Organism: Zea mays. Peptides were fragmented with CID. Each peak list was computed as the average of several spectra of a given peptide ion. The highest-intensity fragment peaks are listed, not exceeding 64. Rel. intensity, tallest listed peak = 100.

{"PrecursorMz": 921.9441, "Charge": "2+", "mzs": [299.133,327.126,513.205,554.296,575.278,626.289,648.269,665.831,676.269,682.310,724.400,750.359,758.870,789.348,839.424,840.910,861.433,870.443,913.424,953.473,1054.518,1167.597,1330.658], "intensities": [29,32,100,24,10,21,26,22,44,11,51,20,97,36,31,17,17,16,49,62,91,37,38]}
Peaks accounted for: b3 (513.205); y12++ (758.870); y9 (1054.518); y8 (953.473); y6 (724.400); prec-NH3++ (913.424); b4 (676.269); y11 (1330.658); y10 (1167.597); b5 (789.348); b2 (327.126); y7 (839.424); a2 (299.133); a4 (648.269); y4 (554.296); y11++ (665.831); int YWYL (626.289); y12-NH3++ (750.359)
Call: YYWYLTNDGIEHLR [very high]
Molecular formula: C87H119N21O24 | Calculated monoisotopic mass: 1841.8737 Da | Intensity explained: 92% | Bonds covered: 8 of 13